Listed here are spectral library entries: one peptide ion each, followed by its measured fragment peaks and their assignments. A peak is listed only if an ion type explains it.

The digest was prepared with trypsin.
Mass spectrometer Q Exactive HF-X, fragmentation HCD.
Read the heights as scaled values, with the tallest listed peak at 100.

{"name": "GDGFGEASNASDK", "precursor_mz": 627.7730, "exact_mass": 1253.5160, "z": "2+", "Mz": [120.083, 129.104, 145.063, 147.115, 173.058, 230.080, 244.132, 262.143, 377.151, 420.213, 532.745, 534.261, 545.206, 621.293, 692.331, 821.370, 860.379, 878.396, 1025.471], "ab": [48, 25, 6, 11, 12, 21, 6, 8, 8, 8, 5, 8, 5, 27, 46, 20, 7, 100, 5], "assignment": ["immonium F", "y1-H2O+", "a2+", "y1+", "b2+", "b3+", "y2-H2O+", "y2+", "b4+", "y4+", "y11-H2O++", "y5+", "b6-H2O+", "y6+", "y7+", "y8+", "y9-H2O+", "y9+", "y10+"]}
Confidence: 0.99